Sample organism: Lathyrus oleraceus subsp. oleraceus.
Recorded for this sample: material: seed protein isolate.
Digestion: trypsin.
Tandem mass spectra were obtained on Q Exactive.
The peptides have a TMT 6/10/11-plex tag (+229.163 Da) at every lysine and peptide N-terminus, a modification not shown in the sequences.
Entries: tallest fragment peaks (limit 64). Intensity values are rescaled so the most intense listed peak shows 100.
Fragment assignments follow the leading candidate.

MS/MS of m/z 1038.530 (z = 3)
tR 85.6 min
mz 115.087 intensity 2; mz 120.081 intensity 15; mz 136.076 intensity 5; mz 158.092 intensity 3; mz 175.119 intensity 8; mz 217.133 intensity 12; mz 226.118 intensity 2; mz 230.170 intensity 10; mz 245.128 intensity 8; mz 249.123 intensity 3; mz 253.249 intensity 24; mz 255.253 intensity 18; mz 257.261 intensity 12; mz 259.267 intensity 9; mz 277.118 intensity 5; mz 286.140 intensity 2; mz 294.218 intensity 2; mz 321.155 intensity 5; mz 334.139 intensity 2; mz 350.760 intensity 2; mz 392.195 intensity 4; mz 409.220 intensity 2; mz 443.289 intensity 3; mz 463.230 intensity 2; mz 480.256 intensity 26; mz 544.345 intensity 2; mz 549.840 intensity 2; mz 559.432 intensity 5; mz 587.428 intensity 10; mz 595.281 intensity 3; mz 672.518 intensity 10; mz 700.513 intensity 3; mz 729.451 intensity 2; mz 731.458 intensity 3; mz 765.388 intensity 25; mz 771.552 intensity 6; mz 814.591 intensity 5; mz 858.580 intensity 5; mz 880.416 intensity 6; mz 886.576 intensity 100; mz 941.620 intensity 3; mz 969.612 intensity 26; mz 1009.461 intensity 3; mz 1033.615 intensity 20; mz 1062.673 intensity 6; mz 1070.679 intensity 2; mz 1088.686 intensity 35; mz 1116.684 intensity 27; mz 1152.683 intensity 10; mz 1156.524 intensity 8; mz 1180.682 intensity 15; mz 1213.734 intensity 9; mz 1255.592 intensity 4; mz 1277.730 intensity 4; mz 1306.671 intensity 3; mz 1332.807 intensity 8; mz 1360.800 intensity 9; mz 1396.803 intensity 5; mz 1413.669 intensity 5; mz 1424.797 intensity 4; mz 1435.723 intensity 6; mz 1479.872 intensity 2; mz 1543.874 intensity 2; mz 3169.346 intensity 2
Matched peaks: 175.119 = y1 +R | 409.220 = y3 +AY | 480.256 = y4 +A | 595.281 = y5 +D | 765.388 = y7 +GI | 880.416 = y8 +N[Deamidated] | 1009.461 = y9 +E | 1156.524 = y10 +F | 1255.592 = y11 +V | 1413.669 = y13 +GT | 587.428 = b1 +K | 294.218 = b1++ | 700.513 = b2 +I | 350.760 = b2++ | 771.552 = b3 +A | 886.576 = b4 +D | 1033.615 = b5 +M[Oxidation] | 1180.682 = b6 +F | 1277.730 = b7 +P | 1424.797 = b8 +F | 158.092 = y1-NH3 | 321.155 = y2-NH3 | 392.195 = y3-NH3 | 463.230 = y4-NH3 | 969.612 = b5-CH4SO | 1116.684 = b6-CH4SO | 1213.734 = b7-CH4SO | 1360.800 = b8-CH4SO | 559.432 = a1 | 672.518 = a2 | 858.580 = a4 | 1152.683 = a6 | 1396.803 = a8 | 217.133 = FP-CO internal | 245.128 = FP internal | 249.123 = FE-CO internal | 277.118 = FE internal | 286.140 = N[Deamidated]GI internal | 334.139 = FEG internal | 120.081 = imm F | 136.076 = imm Y | 230.170 = intact tag
Best candidate: KIADM[Oxidation]FPFFEGTVFEN[Deamidated]GIDAAYR
Probability correct: 0.99
Other possibilities: nothing close
Modified residues: oxidation on M5 and deamidation on N16; Elemental formula: C139[13C]8H215N29[15N]2O41S; Bond coverage: 18 of 22; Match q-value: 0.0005; Order not shown by the fragments: F9-E10, G11-T12, G17-I18, A21-Y22